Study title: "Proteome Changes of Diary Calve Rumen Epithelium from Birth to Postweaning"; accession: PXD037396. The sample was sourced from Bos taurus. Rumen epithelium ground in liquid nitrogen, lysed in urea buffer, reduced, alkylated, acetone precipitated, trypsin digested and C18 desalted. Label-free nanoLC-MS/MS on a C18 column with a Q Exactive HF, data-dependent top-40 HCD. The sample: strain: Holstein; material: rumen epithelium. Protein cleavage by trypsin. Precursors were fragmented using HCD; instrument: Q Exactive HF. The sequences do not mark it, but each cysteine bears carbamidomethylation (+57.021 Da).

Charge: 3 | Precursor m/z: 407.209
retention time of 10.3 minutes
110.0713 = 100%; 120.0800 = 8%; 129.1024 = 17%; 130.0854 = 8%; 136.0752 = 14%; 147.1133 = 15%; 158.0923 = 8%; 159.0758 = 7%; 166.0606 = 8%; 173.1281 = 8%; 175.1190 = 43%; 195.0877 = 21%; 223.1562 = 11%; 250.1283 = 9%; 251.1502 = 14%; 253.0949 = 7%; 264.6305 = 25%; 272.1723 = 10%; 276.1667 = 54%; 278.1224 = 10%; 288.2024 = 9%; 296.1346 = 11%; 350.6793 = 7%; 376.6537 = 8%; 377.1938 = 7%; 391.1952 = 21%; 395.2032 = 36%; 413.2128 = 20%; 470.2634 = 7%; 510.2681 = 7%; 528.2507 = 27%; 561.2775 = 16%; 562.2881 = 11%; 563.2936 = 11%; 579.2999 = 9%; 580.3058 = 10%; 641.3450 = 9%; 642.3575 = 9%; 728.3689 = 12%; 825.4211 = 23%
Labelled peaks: 175.1190 (y1 +R), 276.1667 (y2 +T), 391.1952 (y3 +D), 528.2507 (y4 +H), 264.6305 (y4 2+), 641.3450 (y5 +L), 728.3689 (y6 +S), 825.4211 (y7 +P), 413.2128 (y7 2+), 195.0877 (b2 +HG), 296.1346 (b3 +T), 395.2032 (b4 +V), 158.0923 (y1-NH3), 278.1224 (b3-H2O), 377.1938 (b4-H2O), 561.2775 (b6-H2O), 159.0758 (int(GT)), 223.1562 (int(LH-CO)), 251.1502 (int(LH)), 253.0949 (int(HD)), 110.0713 (Imm-H)
Candidate sequences:
- HGTVPSLHDTR	0.99
Modifications: none
Intensity explained: 72%
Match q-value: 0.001
Measured neutral mass: 1218.605 Da
Residues the ladder does not order: H1-G2